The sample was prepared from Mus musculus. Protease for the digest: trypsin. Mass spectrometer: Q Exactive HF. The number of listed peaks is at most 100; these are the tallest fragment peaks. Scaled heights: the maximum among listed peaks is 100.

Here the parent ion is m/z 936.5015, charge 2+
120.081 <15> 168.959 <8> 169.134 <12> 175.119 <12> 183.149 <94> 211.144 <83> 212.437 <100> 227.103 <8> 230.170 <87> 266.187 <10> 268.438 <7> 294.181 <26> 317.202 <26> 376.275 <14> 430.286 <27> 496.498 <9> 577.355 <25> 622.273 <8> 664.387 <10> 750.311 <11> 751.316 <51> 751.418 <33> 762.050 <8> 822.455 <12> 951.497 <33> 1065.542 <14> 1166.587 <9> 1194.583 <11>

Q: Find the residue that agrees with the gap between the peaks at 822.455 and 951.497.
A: Taking the difference yields 129.042, in agreement with glutamate (E), residue mass 129.043.

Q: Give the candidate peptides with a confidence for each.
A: [TMT6plex]-SLFSSAENEPPVPLVG [secure, 99%]

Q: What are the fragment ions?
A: 120.081 -> imm(F); 230.170 -> tag ion; 294.181 -> int PPV; 317.202 -> b1; 430.286 -> b2; 577.355 -> b3; 664.387 -> b4; 751.418 -> b5; 822.455 -> b6; 951.497 -> b7; 1065.542 -> b8; 1166.587 -> a9; 1194.583 -> b9

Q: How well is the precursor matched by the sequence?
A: The calculated m/z equals 936.5012; accordingly, the error equals +0.3 ppm.

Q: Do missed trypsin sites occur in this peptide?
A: No, none.

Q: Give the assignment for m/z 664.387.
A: At m/z 664.387: b4, corresponding to the first 4 residues (SLFS), charge 1+.

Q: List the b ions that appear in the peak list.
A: b1, b2, b3, b4, b5, b6, b7, b8 and b9.